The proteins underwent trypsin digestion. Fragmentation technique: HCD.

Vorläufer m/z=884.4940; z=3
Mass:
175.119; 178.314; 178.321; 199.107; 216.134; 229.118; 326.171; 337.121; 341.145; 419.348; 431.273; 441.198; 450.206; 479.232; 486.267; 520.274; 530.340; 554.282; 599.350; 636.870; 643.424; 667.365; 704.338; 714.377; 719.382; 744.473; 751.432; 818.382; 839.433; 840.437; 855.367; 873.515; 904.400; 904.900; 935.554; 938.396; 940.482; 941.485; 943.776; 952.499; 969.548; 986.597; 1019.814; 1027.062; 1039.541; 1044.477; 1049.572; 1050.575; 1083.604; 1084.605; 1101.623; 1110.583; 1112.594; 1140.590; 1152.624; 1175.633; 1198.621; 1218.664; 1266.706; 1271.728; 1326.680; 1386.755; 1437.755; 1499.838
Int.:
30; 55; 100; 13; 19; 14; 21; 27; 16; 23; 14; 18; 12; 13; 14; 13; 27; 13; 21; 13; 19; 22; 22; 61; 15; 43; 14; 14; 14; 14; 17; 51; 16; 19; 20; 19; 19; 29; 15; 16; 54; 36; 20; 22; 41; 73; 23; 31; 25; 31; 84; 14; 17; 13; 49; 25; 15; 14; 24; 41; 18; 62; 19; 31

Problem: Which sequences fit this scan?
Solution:
- SKGNVLDPLDIIDGIDLETLVQKR (almost certain)

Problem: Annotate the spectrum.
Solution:
y1+	175.119
b2-NH3+	199.107
b2+	216.134
internal LD	229.118
internal LDP	326.171
y3+	431.273
internal DPLD	441.198
b5+	486.267
b10++	520.274
y4+	530.340
b6+	599.350
y5+	643.424
internal PLDIID	667.365
b7+	714.377
b14++	719.382
y6+	744.473
y7+	873.515
y17++	969.548
y8+	986.597
y18++	1027.062
b10+	1039.541
y19++	1083.604
y9-NH3+	1084.605
y9+	1101.623
b11+	1152.624
y22++	1218.664
y11+	1271.728
y12+	1386.755
b14+	1437.755
y13+	1499.838

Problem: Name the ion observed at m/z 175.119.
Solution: m/z 175.119 is y1+: the last residue (R), charge 1+.